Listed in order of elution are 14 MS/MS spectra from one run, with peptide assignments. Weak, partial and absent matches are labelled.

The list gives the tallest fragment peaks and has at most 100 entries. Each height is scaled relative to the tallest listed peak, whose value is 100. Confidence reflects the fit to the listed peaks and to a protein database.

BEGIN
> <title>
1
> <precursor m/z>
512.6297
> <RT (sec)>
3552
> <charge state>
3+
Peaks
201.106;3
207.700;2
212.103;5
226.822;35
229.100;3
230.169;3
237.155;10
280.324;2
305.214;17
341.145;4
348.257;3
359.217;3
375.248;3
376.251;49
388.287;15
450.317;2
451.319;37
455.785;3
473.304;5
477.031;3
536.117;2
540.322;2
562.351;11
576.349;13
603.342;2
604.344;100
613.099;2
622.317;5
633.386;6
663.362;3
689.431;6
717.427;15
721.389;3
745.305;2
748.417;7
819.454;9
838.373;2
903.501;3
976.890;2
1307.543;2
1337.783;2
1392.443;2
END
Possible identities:
  [TMTpro]-APMIADAE[Dehydrated]K[TMTpro] (strong, 85%)
  none of these (very weak, 15%)
Formula: C56[13C]14H116N12[15N]4O19S
Mass error: -0.1 ppm
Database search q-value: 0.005
Observed mass: 1534.867 Da
Assignments:
ion	m/z
y1	451.319
y2	562.351
y3	633.386
y4	748.417
y5	819.454
b1	376.251
b2	473.304
b3	604.344
b4	717.427
a1	348.257
a3	576.349
a4	689.431
internal-PM-CO	201.106
internal-PM	229.100
intact tag	305.214

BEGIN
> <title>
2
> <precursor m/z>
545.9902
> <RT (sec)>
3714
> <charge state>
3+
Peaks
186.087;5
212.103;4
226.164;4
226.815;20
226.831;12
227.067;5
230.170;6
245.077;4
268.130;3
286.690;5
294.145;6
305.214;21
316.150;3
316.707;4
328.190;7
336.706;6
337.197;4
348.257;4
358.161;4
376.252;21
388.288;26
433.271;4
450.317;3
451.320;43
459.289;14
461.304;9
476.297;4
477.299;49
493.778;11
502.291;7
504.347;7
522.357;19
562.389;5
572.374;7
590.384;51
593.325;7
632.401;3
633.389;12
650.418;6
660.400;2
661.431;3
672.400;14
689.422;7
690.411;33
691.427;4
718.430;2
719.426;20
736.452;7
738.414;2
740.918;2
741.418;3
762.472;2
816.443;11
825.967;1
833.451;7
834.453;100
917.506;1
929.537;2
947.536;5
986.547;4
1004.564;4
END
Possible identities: none found
Observed mass: 1634.949 Da

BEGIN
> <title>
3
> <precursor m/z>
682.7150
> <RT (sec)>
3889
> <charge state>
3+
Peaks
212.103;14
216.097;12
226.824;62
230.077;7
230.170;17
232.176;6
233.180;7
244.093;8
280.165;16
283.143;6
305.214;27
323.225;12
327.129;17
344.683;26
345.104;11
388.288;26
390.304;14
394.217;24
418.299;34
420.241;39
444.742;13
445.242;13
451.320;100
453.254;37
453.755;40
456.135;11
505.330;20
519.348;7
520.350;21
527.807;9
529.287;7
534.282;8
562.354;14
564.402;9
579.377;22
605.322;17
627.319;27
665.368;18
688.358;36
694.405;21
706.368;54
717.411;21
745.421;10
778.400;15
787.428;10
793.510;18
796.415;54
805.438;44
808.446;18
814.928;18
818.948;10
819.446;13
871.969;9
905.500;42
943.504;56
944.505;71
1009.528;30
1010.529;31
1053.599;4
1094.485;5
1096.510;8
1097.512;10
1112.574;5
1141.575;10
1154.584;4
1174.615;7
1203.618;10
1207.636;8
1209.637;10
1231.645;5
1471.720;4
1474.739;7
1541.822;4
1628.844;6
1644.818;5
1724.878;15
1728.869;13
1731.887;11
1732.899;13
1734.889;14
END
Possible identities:
  [TMTpro]-ISPDQTGIDTAGIK[TMTpro] with a sodium ion in place of a proton (+21.982 Da) (unlocalised) (weak, 40%)
  none of these (weak, 60%)
Observed mass: 2045.123 Da
Assignments:
ion	m/z
y1	451.320
y2	564.402
y5	793.510
y10 2+	665.368
y12	1541.822
y13	1628.844
y13 2+	814.928
b1	418.299
b2	505.330
b4	717.411
a1	390.304
intact tag	305.214

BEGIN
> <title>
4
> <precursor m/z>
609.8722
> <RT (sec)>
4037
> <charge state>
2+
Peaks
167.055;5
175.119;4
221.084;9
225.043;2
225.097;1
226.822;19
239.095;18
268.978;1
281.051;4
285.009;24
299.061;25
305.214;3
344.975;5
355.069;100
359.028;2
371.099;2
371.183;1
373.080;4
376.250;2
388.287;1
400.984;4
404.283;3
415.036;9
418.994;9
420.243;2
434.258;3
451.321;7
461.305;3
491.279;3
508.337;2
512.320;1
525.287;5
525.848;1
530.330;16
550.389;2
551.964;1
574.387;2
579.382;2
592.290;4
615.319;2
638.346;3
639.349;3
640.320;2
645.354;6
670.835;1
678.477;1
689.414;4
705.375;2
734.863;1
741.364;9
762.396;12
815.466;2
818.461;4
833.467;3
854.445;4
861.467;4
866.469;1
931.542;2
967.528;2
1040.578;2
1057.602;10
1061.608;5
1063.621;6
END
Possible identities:
  [TMTpro]-VGIN[Deamidated]ELLR (strong, 90%)
Formula: C48[13C]7H96N12[15N]2O16
Mass error: -0.5 ppm
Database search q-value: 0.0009
Observed mass: 1217.730 Da
Assignments:
ion	m/z
y1	175.119
y4	530.330
y5	645.354
y7	815.466
b1	404.283
b2	461.305
b3	574.387
b4	689.414
b5	818.461
b6	931.542
y4-H2O	512.320
intact tag	305.214

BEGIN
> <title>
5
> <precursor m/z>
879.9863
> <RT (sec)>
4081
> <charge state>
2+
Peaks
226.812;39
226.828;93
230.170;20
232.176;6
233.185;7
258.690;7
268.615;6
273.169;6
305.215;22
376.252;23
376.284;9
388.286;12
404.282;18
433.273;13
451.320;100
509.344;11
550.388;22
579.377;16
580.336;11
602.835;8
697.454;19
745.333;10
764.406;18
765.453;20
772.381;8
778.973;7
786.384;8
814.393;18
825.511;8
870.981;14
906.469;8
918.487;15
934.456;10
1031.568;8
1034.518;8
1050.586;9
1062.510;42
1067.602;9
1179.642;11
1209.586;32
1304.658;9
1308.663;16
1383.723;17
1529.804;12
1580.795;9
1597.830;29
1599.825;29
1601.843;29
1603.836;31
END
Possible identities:
  [TMTpro]-AGFEN[Ammonia-loss]GAQFVK[TMTpro] (moderate, 70%)
  none of these (very weak, 30%)
Observed mass: 1757.958 Da
Assignments:
ion	m/z
y1	451.320
y2	550.388
y3	697.454
y4	825.511
y7	1050.586
y8	1179.642
y10	1383.723
b1	376.252
b2	433.273
b3	580.336
b7	934.456
b8	1062.510
b9	1209.586
b10	1308.663
a7	906.469
a8	1034.518
precursor-H2O 2+	870.981
intact tag	305.215

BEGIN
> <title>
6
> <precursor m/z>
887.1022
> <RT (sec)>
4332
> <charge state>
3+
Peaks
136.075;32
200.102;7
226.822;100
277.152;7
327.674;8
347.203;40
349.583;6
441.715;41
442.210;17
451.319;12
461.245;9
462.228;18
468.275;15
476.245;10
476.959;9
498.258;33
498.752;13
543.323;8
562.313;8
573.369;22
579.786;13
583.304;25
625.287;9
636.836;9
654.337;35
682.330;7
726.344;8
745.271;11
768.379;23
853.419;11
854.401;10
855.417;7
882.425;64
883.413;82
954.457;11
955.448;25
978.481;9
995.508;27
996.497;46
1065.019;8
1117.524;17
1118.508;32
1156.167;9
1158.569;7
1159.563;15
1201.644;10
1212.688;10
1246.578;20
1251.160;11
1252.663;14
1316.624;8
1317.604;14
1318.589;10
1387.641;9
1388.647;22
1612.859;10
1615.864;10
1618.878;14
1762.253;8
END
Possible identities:
  [TMTpro]-YDANNIYLAAQYTQTYN[Deamidated]ATR (very strong, 98%)
Formula: C112[13C]7H176N28[15N]2O39
Mass error: -1.5 ppm
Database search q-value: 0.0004
Observed mass: 2658.285 Da
Assignments:
ion	m/z
y3	347.203
y4	462.228
y5	625.287
y6	726.344
y7	854.401
y8	955.448
y9	1118.508
y10	1246.578
y11	1317.604
y12	1388.647
b1	468.275
b2	583.304
b3	654.337
b4	768.379
b5	882.425
b6	995.508
b7	1158.569
b6-NH3	978.481
immonium Y	136.075

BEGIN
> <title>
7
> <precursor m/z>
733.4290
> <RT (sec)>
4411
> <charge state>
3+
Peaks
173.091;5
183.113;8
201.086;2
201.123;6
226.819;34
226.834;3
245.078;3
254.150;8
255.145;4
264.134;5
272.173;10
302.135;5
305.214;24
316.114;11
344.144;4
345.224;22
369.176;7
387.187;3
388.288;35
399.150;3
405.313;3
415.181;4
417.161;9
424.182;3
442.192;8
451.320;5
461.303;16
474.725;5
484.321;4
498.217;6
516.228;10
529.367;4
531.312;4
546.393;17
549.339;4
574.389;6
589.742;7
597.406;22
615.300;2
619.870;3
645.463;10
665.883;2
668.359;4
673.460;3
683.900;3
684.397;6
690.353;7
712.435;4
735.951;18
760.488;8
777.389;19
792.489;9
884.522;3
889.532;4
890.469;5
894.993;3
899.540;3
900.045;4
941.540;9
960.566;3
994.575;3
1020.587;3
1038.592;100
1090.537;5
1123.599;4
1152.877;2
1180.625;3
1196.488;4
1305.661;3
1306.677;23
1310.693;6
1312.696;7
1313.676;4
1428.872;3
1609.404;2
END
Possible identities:
  VTAEDVLK[TMTpro]PGTADILVPR (very strong, 99%)
Formula: C92[13C]7H169N23[15N]2O30
Mass error: +0.4 ppm
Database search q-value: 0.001
Observed mass: 2197.265 Da
Assignments:
ion	m/z
y2	272.173
y4	484.321
y5	597.406
y6	712.435
y8	884.522
y9	941.540
y10	1038.592
y11 2+	735.951
y12 2+	792.489
y14 2+	899.540
b2	201.123
b5	516.228
b6	615.300
y2-NH3	255.145
y10-H2O	1020.587
b2-H2O	183.113
b3-H2O	254.150
b5-H2O	498.217
internal-TAE	302.135
internal-AED	316.114
internal-EDV	344.144
internal-AEDV	415.181
internal-TAED	417.161
internal-PGTAD	442.192
internal-VLK[TMTpro]	645.463
internal-DVLK[TMTpro]	760.488
intact tag	305.214
y14 2+ iso1	900.045

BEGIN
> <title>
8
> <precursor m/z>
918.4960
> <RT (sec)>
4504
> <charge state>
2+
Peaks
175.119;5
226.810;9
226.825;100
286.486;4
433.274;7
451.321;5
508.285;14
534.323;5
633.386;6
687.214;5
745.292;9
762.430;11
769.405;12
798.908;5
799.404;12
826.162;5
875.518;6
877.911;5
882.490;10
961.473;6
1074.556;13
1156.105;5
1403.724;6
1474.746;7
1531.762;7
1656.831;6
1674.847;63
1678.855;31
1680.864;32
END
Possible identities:
  [TMTpro]-GATVELAD[Dehydrated]GVEGYLR (weak, 55%)
  [TMTpro]-GATVELADGVE[Dehydrated]GYLR (very weak, 30%)
  none of these (very weak, 15%)
Observed mass: 1834.977 Da
Assignments (top candidate):
ion	m/z
y1	175.119
y4	508.285
y9	961.473
y10	1074.556
y13	1403.724
y14	1474.746
b2	433.274
b3	534.323
b4	633.386
b5	762.430
b6	875.518

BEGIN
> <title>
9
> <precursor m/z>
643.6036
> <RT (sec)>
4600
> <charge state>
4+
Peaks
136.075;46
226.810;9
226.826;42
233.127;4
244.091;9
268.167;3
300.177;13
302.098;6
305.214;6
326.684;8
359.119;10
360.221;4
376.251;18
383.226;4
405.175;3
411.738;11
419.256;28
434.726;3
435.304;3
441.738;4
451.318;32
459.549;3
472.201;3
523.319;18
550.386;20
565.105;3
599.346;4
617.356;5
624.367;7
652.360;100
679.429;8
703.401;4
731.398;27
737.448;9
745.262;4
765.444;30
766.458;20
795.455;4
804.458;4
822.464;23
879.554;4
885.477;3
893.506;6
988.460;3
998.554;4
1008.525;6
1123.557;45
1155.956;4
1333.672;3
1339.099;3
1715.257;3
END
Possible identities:
  [TMTpro]-NPTNPGLYN[Deamidated]GPYVISEVK[TMTpro] (strong, 90%)
Formula: C105[13C]14H185N23[15N]4O35
Mass error: -1.0 ppm
Observed mass: 2570.385 Da
Assignments:
ion	m/z
y1	451.318
y2	550.386
y3	679.429
y4	766.458
b1	419.256
b3	617.356
b4	731.398
b6	885.477
b7	998.554
b10	1333.672
b3-H2O	599.346
a4	703.401
internal-PGL	268.167
immonium Y	136.075
intact tag	305.214

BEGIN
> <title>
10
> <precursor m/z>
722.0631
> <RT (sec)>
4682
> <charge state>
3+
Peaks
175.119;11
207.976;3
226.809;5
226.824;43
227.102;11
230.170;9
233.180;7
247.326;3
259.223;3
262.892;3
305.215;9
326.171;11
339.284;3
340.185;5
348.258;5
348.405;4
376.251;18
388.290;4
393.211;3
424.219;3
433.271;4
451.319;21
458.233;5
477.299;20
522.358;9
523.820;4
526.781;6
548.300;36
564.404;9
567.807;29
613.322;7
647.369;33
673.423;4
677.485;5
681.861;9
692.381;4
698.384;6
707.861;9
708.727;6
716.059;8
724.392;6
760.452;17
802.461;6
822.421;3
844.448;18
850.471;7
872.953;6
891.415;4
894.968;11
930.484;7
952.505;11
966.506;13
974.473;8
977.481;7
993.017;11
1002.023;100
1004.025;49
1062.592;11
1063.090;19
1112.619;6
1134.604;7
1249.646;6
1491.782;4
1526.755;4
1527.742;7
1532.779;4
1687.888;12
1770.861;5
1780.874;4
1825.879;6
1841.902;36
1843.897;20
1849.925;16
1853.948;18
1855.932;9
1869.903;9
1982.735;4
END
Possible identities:
  [TMTpro]-ATPVELDFSQVEK[TMTpro]A with a sodium ion in place of a proton (+21.982 Da); the site is not settled (strong, 90%)
Observed mass: 2163.167 Da
Assignments:
ion	m/z
y2	522.358
y7	1134.604
y7 2+	567.807
y8	1249.646
y9 2+	681.861
y12	1687.888
y12 2+	844.448
y13 2+	894.968
b1	376.251
b2	477.299
b4	673.423
b5	802.461
b11	1491.782
a1	348.258
precursor-H2O 3+	716.059
intact tag	305.215

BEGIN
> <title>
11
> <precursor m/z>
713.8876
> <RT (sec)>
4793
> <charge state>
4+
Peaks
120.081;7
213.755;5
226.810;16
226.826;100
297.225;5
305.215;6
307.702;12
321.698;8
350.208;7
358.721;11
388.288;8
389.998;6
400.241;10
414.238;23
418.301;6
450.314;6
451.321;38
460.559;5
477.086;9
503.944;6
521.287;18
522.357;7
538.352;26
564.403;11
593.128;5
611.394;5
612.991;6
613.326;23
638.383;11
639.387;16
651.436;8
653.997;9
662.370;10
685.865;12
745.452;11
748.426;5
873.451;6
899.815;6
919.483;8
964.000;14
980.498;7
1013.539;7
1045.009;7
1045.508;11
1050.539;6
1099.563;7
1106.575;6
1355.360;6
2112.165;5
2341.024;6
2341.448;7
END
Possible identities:
  [TMTpro]-ISHGQVDLSELGPNADELLSK[TMTpro] + a sodium ion in place of a proton (+21.982 Da) (site open) (strong, 90%)
Observed mass: 2851.521 Da
Assignments:
ion	m/z
y1	451.321
y2	538.352
y3	651.436
y15 2+	964.000
y16 2+	1013.539
b1	418.301
b3 2+	321.698
b4 2+	350.208
b5 2+	414.238
b7 2+	521.287
b10 2+	685.865
b16 2+	980.498
b17 2+	1045.009
intact tag	305.215
b17 2+ iso1	1045.508

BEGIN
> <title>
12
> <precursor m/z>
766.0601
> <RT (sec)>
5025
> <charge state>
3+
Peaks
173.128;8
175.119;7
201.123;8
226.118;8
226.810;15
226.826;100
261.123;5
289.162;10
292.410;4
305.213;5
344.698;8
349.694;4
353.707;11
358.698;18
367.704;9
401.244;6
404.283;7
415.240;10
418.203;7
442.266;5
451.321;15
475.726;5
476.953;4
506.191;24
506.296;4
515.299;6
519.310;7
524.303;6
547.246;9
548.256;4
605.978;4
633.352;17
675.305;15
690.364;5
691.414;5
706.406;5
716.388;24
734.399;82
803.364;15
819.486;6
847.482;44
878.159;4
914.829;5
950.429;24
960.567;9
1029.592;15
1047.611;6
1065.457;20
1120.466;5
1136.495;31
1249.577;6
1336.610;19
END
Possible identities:
  [TMTpro]-VN[Deamidated]NTLISLADFQQEENR (strong, 95%)
Formula: C92[13C]7H159N25[15N]2O35
Mass error: -3.6 ppm
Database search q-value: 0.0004
Observed mass: 2295.158 Da
Assignments:
ion	m/z
y1	175.119
y2	289.162
y3	418.203
y4	547.246
y5	675.305
y6	803.364
y7	950.429
y8	1065.457
y9	1136.495
y10	1249.577
y11	1336.610
b1	404.283
b2	519.310
b3	633.352
b4	734.399
b5	847.482
b6	960.567
b4-H2O	716.388
b7-H2O	1029.592
a4	706.406
a5	819.486
internal-IS-CO	173.128
internal-IS	201.123
internal-NTLI	442.266
intact tag	305.213

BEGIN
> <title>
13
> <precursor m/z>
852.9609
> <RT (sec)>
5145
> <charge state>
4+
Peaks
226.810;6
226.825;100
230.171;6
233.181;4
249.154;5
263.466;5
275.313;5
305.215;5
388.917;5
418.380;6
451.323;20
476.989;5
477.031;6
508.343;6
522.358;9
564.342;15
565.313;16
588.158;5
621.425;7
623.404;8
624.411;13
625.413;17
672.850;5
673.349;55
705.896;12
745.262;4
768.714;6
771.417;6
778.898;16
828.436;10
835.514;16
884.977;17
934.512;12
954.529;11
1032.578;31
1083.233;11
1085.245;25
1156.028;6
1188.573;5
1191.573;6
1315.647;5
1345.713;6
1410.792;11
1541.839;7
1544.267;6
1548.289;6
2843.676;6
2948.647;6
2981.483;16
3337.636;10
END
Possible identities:
  [TMTpro]-DEVRPIDTDPNVLVMPADGVISQLGK[TMTpro] with a sodium ion in place of a proton (+21.982 Da); the site is not settled (weak, 40%)
  none of these (weak, 60%)
Observed mass: 3407.814 Da
Assignments:
ion	m/z
y1	451.323
y2	508.343
y3	621.425
y11	1410.792
y11 2+	705.896
y12	1541.839
y12 2+	771.417
y17 2+	1032.578
b7 2+	565.313
b9	1345.713
b9 2+	673.349
b11 2+	778.898
b12 2+	828.436
b13 2+	884.977
b14 2+	934.512
intact tag	305.215

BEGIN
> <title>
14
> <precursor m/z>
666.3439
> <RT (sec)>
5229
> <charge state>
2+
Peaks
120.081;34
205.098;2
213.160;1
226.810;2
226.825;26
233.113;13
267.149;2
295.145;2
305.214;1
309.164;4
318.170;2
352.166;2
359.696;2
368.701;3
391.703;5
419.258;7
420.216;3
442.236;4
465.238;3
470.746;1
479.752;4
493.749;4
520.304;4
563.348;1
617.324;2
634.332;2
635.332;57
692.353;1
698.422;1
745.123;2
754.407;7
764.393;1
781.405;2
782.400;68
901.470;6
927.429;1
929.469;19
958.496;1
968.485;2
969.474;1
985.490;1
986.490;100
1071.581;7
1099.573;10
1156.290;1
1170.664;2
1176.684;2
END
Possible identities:
  [TMTpro]-NTDFFGLVD (very strong, 99%)
Formula: C55[13C]7H91N11[15N]2O19
Mass error: +0.2 ppm
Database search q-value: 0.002
Observed mass: 1330.673 Da
Assignments:
ion	m/z
y2	233.113
b1	419.258
b2	520.304
b3	635.332
b4	782.400
b5	929.469
b6	986.490
b7	1099.573
b3-H2O	617.324
b4-H2O	764.393
b6-H2O	968.485
a4	754.407
a5	901.470
a6	958.496
a7	1071.581
internal-FG	205.098
internal-LV	213.160
internal-FF-CO	267.149
internal-FF	295.145
internal-FFG	352.166
immonium F	120.081
intact tag	305.214

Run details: The peptides come from proteins digested with trypsin. Data were collected on Orbitrap Fusion Lumos.